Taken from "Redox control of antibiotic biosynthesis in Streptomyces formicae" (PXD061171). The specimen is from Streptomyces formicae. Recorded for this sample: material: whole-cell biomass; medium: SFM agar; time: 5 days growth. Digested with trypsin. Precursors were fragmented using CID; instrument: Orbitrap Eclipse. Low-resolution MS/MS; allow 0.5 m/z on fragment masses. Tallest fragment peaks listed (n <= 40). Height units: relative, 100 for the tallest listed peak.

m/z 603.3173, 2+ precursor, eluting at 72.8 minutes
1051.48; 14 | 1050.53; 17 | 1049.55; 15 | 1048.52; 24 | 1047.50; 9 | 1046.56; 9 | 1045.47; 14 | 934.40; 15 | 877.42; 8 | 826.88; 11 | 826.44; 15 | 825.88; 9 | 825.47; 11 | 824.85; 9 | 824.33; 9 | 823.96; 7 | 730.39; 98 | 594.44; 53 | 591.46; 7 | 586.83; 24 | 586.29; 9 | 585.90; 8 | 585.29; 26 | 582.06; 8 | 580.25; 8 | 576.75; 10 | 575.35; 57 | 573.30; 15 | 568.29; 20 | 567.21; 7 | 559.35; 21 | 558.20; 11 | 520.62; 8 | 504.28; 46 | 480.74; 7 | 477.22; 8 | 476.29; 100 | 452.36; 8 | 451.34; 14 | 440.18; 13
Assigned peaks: [(476.29, "y(4)"), (591.46, "y(5) +D"), (730.39, "b(3) +(tmtpro)-FYD"), (934.40, "b(5) +GF"), (573.30, "y(5)-H2O"), (594.44, "precursor-H2O^2"), (477.22, "y(4) 13C")]
Peptide candidates:
#1 (tmtpro)-FYDGFPR 98%
Elemental formula: C52[13C]7H81N11[15N]2O14 | Theoretical neutral mass: 1204.6201 Da | Share of listed intensity explained: 38% | Bond coverage: 3 of 6 | Organism: Streptomyces formicae | Neutral mass: 1204.620 Da | Order not fixed by the main ion series: F1-Y2, G4-F5, P6-R7